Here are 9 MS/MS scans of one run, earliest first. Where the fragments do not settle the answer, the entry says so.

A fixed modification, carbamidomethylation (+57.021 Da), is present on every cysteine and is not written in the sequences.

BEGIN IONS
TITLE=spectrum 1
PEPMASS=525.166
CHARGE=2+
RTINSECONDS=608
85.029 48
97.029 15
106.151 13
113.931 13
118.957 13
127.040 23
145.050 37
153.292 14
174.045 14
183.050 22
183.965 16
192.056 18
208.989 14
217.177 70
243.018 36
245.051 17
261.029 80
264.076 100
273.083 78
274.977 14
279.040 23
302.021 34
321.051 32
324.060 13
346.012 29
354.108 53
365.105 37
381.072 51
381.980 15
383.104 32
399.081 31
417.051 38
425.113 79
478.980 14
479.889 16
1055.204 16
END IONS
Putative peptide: not identified

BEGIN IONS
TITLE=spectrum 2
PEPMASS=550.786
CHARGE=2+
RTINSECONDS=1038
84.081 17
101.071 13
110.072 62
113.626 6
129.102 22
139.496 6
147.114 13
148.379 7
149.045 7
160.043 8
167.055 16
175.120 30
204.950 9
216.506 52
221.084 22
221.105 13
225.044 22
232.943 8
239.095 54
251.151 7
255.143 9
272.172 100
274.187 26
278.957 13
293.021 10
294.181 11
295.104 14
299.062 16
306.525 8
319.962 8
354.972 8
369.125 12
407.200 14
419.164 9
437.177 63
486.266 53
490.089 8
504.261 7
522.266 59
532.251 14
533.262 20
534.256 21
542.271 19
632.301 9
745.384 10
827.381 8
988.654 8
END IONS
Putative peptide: no confident match

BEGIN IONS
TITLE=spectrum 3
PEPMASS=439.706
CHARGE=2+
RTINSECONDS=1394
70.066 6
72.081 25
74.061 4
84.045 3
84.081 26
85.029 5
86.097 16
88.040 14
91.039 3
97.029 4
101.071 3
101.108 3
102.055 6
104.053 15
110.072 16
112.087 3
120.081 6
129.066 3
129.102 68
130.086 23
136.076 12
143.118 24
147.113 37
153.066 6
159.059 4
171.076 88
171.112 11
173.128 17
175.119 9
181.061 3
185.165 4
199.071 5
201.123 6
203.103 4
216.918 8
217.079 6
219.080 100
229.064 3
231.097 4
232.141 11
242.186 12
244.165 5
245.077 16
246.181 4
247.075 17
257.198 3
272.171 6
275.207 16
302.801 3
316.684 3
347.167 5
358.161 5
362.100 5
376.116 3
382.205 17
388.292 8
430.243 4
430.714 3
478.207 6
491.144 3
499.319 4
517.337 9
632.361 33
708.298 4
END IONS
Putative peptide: no peptide assigned

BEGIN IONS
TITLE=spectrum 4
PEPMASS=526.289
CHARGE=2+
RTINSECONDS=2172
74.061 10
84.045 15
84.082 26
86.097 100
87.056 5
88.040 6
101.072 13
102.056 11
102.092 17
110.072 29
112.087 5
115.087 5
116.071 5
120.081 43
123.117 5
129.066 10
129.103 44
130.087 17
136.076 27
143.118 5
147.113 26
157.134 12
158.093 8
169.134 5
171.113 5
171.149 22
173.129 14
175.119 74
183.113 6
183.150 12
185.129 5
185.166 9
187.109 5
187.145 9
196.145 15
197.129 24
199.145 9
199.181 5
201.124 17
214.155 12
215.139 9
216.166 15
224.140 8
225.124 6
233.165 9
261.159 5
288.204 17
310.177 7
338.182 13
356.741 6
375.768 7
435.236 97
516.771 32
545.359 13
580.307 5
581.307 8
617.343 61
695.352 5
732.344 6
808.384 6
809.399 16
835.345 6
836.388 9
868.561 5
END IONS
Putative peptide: VVFRDPYR (prob. 0.40)
Labelled peaks: 88.04 immonium D | 112.09 immonium R-17 | 120.08 immonium F | 136.08 immonium Y | 158.09 y1-17 | 171.15 a2 | 175.12 y1 | 199.15 b2 | 338.18 y2 | 435.24 y3 | 617.34 b5

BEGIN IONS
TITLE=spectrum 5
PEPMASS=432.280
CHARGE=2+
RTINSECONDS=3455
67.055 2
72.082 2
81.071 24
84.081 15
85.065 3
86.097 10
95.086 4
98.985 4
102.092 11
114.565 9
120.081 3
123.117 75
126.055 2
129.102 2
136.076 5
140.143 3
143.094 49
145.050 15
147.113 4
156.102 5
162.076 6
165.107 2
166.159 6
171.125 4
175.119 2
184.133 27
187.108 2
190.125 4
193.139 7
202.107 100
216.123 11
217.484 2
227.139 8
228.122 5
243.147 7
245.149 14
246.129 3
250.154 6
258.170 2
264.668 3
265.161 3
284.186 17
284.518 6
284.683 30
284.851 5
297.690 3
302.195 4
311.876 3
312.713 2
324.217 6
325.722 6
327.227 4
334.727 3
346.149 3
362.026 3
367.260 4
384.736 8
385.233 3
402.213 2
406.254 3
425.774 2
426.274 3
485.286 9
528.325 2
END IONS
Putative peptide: no peptide assigned

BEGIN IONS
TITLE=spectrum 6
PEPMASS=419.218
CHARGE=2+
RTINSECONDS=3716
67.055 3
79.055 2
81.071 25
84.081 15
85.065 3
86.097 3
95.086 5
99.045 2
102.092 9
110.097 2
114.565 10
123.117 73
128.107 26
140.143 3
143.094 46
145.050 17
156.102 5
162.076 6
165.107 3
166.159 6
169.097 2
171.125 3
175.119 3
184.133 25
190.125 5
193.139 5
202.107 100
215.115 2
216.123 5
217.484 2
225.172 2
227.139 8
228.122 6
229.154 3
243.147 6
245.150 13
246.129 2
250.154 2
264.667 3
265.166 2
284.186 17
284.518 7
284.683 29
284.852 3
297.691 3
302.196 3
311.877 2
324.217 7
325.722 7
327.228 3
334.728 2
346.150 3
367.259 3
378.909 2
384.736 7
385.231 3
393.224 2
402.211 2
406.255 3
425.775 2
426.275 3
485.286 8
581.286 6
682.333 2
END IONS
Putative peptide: unknown

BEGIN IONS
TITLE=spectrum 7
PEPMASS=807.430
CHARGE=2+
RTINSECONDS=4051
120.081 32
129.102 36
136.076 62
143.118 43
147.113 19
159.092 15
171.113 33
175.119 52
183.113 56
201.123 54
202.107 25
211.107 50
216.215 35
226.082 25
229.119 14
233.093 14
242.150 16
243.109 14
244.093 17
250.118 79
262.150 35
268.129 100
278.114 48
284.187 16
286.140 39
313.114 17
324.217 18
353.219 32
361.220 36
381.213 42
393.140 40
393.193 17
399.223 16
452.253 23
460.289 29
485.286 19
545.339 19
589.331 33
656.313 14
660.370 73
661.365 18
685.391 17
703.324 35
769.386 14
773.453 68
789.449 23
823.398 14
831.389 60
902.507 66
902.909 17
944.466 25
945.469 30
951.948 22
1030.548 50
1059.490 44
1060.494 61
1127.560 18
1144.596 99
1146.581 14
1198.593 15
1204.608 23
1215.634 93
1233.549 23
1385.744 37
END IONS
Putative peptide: VEGIHTWVHASHIK (prob. 0.40)
Labelled peaks: 129.10 y1-18 | 147.11 y1 | 159.09 immonium W | 201.12 a2 | 211.11 b2-18 | 229.12 b2 | 268.13 b3-18 | 286.14 b3 | 381.21 b4-18 | 399.22 b4 | 1215.63 y10 | 1385.74 y12

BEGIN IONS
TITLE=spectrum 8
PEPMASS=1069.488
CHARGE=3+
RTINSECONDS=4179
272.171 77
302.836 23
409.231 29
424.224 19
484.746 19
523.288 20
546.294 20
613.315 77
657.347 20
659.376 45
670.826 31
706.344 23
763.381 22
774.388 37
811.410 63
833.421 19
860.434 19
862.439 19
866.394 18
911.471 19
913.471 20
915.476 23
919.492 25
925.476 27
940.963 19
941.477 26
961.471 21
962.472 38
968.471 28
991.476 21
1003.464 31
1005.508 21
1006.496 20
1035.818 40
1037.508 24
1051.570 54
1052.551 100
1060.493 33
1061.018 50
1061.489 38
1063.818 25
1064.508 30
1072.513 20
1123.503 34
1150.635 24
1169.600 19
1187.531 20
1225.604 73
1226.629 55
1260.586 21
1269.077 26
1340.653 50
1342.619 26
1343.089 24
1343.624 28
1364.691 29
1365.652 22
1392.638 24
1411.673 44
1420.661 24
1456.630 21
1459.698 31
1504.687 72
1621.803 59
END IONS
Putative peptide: no peptide assigned

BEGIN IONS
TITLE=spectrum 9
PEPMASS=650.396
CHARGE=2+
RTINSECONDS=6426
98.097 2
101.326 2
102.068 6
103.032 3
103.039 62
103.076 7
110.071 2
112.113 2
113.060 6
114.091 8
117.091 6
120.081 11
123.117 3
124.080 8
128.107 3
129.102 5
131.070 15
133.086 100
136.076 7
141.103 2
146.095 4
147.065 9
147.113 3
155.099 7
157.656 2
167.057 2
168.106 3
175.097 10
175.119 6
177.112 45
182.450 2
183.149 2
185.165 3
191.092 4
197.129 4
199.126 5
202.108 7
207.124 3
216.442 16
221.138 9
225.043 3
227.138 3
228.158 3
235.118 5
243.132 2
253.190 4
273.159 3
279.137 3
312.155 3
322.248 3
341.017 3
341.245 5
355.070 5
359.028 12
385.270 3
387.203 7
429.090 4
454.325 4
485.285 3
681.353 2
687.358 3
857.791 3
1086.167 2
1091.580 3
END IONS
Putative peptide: none found

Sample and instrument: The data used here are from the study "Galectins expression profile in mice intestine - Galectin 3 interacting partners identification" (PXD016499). The specimen is from Mus musculus. Experimental condition: strain: C57BL/6; material: jejunum enterocytes. The digesting enzyme was trypsin. Spectra were acquired by HCD fragmentation.